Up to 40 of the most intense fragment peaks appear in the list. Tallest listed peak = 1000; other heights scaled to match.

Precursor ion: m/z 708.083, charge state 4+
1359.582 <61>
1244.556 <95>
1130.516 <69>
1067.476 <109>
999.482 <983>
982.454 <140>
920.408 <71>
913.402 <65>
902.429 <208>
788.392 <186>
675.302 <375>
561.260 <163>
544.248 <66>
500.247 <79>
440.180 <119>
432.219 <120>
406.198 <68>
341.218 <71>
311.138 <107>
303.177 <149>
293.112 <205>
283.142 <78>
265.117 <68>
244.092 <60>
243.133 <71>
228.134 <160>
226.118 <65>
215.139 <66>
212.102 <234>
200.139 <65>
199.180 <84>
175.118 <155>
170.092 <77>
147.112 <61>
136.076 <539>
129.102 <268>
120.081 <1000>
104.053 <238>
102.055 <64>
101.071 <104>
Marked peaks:
101.071 → Imm-Q
102.055 → Imm-E
104.053 → Imm-M
120.081 → Imm-F
136.076 → Imm-Y
175.118 → y1
200.139 → LN-CO internal
212.102 → PN internal
215.139 → EI-CO internal
228.134 → LN internal
243.133 → EI internal
244.092 → DQ internal
265.117 → YE-CO internal
283.142 → FY-CO internal
293.112 → YE internal
303.177 → y2
311.138 → FY internal
341.218 → ILN internal
406.198 → YEI internal
432.219 → y3
440.180 → FYE internal
500.247 → y8^2
561.260 → y4
675.302 → y5
788.392 → y6
902.429 → y7
920.408 → b8
982.454 → y8-NH3
999.482 → y8
1067.476 → b9
1130.516 → y9
1244.556 → y10
1359.582 → b11
Ranked matches:
#1 FN(deam)KDQQSAFYEILNMPNLNEEQR [60%]
#2 FNKDQ(deam)QSAFYEILNMPNLNEEQR [15%]
#3 FNKDQQ(deam)SAFYEILNMPNLNEEQR [15%]
Localization is not certain.
Protein: Immunoglobulin G-binding protein A (spa, P38507); Location: 100-122

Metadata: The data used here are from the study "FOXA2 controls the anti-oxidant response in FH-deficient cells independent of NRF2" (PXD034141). The origin of the sample is Mus musculus. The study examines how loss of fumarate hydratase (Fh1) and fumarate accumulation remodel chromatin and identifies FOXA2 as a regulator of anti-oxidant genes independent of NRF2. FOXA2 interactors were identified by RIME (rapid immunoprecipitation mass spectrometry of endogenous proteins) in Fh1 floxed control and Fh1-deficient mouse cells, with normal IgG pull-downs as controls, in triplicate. Recorded for this sample: strain: Fh1fl/fl cell line; material: cells; genotype: wild type (Fh1 floxed); time: 48 hours culture; extract: RIME immunoprecipitation, on-bead tryptic digest. Proteolysis: trypsin. The peptide ions were fragmented by HCD; the mass spectrometer was Q Exactive HF.